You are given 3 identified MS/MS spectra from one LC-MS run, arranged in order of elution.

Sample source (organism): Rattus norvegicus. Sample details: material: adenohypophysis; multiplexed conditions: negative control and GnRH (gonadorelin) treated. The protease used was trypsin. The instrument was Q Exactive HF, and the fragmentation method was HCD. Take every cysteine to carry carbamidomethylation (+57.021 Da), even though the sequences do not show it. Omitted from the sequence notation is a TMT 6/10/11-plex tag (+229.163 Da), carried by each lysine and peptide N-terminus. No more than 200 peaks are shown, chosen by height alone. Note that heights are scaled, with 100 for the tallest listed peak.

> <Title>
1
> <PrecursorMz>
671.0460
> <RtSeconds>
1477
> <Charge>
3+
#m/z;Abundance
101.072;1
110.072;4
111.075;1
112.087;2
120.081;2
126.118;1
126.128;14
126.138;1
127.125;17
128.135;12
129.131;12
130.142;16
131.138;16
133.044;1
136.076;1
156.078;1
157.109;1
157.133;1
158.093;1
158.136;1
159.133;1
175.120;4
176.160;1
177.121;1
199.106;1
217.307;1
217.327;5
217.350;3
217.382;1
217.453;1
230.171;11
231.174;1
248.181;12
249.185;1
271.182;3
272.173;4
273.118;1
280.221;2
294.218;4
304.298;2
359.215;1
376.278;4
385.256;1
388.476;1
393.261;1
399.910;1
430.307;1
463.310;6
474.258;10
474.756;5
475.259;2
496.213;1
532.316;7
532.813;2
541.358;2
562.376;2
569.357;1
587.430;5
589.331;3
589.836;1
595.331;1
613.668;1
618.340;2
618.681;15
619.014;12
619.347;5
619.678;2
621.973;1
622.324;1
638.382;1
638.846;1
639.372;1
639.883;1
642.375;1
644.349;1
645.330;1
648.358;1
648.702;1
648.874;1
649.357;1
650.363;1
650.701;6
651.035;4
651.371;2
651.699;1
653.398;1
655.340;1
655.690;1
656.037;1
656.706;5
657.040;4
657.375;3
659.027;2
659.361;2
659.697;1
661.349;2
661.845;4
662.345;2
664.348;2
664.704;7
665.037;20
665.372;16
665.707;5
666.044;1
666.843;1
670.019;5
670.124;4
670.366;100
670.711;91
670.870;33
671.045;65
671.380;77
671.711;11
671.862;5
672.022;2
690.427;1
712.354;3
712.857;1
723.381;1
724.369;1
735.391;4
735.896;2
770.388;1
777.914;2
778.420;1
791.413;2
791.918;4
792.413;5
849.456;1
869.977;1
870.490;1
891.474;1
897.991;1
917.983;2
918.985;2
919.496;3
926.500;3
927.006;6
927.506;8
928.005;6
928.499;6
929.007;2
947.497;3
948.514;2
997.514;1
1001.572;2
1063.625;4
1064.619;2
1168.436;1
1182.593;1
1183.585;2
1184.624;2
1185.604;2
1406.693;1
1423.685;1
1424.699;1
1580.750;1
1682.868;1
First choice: KPTYDNYELRPR as its M+1 isotope, confident
Mods: only the fixed ones
Intensity explained: 56%
Protein: Copper-transporting ATPase 1 (Atp7a, P70705)
Taxon: Rattus norvegicus
Residues whose order the peaks leave open: P2-T3, Y4-D5, Y7-E8
Fragment ions: 670.71 = precursor^3; 671.38 = precursor^3 13C2; 671.05 = precursor^3 13C; 665.04 = precursor-NH3^3; 127.13 = reporter; 130.14 = reporter; 665.37 = precursor-NH3^3 13C; 131.14 = reporter; 126.13 = reporter; 129.13 = reporter; 128.14 = reporter; 230.17 = cleaved tag; 671.71 = precursor^3 13C3; 474.26 = y(7)^2; 532.32 = b(5)^2; 664.70 = precursor-H2O^3; 665.71 = precursor-NH3^3 13C2; 474.76 = y(7)^2 13C; 587.43 = b(1); 792.41 = b(9)^2 13C; 1063.63 = b(5); 294.22 = b(1)^2; 175.12 = y(1); 735.39 = b(8)^2; 272.17 = y(2); 791.92 = b(9)^2; 712.35 = y(11)^2; 271.18 = y(4)^2; 947.50 = y(7); 589.33 = b(6)^2; 532.81 = b(5)^2 13C; 1064.62 = b(5) 13C; 541.36 = y(4); 735.90 = b(8)^2 13C; 475.26 = y(7)^2 13C2; 112.09 = Imm-R-NH3; 136.08 = Imm-Y; 869.98 = b(10)^2; 393.26 = b(3)^2; 158.09 = y(1)-NH3; 712.86 = y(11)^2 13C; 126.12 = reporter; 157.11 = y(1)-H2O; 666.04 = precursor-NH3^3 13C3; 1423.69 = y(11); 1424.70 = y(11) 13C; 231.17 = cleaved tag 13C; 589.84 = b(6)^2 13C; 1406.69 = y(11)-NH3

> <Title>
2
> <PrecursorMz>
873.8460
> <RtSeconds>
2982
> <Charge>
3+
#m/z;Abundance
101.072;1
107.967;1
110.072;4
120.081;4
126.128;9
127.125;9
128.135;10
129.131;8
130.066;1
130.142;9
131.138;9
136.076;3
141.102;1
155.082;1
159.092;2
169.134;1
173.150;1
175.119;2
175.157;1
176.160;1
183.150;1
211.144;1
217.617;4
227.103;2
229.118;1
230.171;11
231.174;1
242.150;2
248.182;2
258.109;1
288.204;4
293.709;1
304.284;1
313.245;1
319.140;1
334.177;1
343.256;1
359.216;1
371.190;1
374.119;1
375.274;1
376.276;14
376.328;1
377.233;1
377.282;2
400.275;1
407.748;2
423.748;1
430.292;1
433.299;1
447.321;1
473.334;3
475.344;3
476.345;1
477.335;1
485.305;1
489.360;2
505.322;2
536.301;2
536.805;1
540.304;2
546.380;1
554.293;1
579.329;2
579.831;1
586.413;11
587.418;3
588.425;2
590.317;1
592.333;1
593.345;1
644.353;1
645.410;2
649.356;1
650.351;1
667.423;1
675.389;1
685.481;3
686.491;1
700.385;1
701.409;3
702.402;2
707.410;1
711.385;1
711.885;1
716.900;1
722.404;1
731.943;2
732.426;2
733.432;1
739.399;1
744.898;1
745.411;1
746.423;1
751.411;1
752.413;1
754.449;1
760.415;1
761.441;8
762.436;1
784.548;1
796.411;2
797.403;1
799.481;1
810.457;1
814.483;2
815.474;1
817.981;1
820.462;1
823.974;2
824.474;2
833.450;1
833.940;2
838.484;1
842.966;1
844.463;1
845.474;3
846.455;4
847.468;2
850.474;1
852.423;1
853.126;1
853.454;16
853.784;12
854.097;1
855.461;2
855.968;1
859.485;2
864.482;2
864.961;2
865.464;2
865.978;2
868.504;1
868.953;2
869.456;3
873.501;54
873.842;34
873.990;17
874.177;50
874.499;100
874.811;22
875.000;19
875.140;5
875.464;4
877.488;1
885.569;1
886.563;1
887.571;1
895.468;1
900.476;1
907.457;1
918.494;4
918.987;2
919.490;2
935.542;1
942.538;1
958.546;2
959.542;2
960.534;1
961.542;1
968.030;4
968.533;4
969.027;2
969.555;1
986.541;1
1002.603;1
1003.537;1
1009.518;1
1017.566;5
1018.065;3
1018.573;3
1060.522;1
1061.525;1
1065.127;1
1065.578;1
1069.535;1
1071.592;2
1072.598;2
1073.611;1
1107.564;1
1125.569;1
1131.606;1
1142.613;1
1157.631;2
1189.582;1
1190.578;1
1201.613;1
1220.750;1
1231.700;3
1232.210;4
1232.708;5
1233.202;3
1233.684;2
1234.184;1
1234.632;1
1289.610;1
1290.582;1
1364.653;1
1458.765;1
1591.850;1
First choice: TCPKPDELPFAVVVPLK + a sodium ion in place of a proton (+21.982 Da) (site open), probable
Protein: Beta-2-glycoprotein 1 (Apoh, A6HK92)
Taxon: Rattus norvegicus
Fragment ions: 874.18 = precursor^3 13C; 873.84 = precursor^3; 376.28 = y(1); 230.17 = cleaved tag; 586.41 = y(3); 128.14 = reporter; 126.13 = reporter; 130.14 = reporter; 131.14 = reporter; 127.13 = reporter; 129.13 = reporter; 1017.57 = b(14)^2; 918.49 = b(12)^2; 968.03 = b(13)^2; 968.53 = b(13)^2 13C; 120.08 = Imm-F; 587.42 = y(3) 13C; 685.48 = y(4); 1018.07 = b(14)^2 13C; 869.46 = b(11)^2 13C; 1018.57 = b(14)^2 13C2; 377.28 = y(1) 13C; 969.03 = b(13)^2 13C2; 918.99 = b(12)^2 13C; 868.95 = b(11)^2; 489.36 = y(2); 919.49 = b(12)^2 13C2; 731.94 = y(11)^2; 1157.63 = b(6); 579.33 = b(6)^2; 588.43 = y(3) 13C2; 784.55 = y(5); 833.45 = b(10)^2; 686.49 = y(4) 13C; 711.39 = b(8)^2; 231.17 = cleaved tag 13C; 711.89 = b(8)^2 13C; 579.83 = b(6)^2 13C; 1065.13 = y(15)^2; 293.71 = y(3)^2

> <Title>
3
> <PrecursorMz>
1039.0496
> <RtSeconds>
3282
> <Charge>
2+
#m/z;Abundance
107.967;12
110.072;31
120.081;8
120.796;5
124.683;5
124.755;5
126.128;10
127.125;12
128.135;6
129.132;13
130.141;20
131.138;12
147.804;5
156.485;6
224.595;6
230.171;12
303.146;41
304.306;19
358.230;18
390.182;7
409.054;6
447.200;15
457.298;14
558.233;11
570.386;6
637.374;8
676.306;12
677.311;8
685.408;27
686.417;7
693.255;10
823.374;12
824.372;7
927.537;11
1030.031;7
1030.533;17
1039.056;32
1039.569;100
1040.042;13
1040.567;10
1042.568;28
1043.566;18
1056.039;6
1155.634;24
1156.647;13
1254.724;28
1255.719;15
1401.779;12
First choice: QVLDLEDLVFTQGSHF, confident
Mods: only the fixed ones
Precursor mass error: +5.6 ppm
Intensity explained: 66%
Residues whose order the peaks leave open: L5-E6, T11-Q12, H15-F16
Fragment ions: 303.15 = y(2); 110.07 = Imm-H; 1042.57 = b(7); 1254.72 = b(9); 685.41 = b(4); 1155.63 = b(8); 130.14 = reporter; 358.23 = b(1); 1043.57 = b(7) 13C; 1030.53 = precursor-NH3^2; 447.20 = y(4); 1255.72 = b(9) 13C; 457.30 = b(2); 129.13 = reporter; 1156.65 = b(8) 13C; 676.31 = y(6); 127.13 = reporter; 823.37 = y(7); 230.17 = cleaved tag; 1401.78 = b(10); 131.14 = reporter; 927.54 = b(6); 558.23 = y(5)-NH3; 126.13 = reporter; 120.08 = Imm-F; 677.31 = y(6) 13C; 390.18 = y(3); 1030.03 = precursor-H2O^2; 686.42 = b(4) 13C; 824.37 = y(7) 13C; 570.39 = b(3); 128.14 = reporter